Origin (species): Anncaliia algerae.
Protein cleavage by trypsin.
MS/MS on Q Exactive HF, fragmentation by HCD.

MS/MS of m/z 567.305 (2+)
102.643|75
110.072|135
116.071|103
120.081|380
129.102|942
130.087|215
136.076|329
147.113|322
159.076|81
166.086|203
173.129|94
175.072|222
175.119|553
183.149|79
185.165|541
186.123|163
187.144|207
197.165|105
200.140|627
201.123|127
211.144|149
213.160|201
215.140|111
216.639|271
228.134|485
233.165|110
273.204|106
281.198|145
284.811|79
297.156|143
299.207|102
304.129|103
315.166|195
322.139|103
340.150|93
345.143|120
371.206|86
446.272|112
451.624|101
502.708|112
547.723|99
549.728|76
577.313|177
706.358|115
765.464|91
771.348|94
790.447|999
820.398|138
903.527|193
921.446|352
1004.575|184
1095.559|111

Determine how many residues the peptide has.
10 amino acid residues.

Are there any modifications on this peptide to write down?
No reportable modification.

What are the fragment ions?
y1 (175.119); a2 (185.165); b2 (213.160); y4 (446.272); y5 (577.313); y6 (706.358); y7 (820.398); y8 (921.446)

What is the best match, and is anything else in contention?
VLTNEMASIR
Confidence in the match: 0.99
Close rivals: nothing close